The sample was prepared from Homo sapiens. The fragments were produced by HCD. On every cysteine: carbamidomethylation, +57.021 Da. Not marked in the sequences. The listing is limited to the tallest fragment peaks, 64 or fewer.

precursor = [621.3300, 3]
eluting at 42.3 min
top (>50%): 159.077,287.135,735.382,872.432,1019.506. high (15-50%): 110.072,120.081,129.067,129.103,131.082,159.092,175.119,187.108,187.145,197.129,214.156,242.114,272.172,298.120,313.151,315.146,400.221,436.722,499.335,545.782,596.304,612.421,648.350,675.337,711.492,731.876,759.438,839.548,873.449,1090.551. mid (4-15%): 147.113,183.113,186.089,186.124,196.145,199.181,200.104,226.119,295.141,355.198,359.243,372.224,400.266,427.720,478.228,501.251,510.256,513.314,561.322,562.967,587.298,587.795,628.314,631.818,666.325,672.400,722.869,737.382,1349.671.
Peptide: SAQIISATAFHSSMALAR (fairly confident, 90%)
Molecular formula: C80H132N24O25S
Explained intensity: 56%
Bond coverage: 14 of 17
Precursor neutral mass: 1860.968 Da
Residues the ladder does not order: S1-A2, M14-A15, L16-A17
Ion assignments: y1 = 175.12, y3 = 359.24, y5 = 561.32, y6 = 648.35, y7 = 735.38, y8 = 872.43, y8++ = 436.72, y9 = 1019.51, y9++ = 510.26, y10 = 1090.55, y10++ = 545.78, y11++ = 596.30, y12++ = 631.82, y13 = 1349.67, y13++ = 675.34, y14++ = 731.88, b2 = 159.08, b3 = 287.14, b4 = 400.22, y8-H2O++ = 427.72, y9-H2O++ = 501.25, y11-H2O++ = 587.30, y11-NH3++ = 587.80, y13-H2O++ = 666.33, y14-H2O++ = 722.87, a2 = 131.08, a4 = 372.22, internal AQ = 200.10, immonium H = 110.07, immonium F = 120.08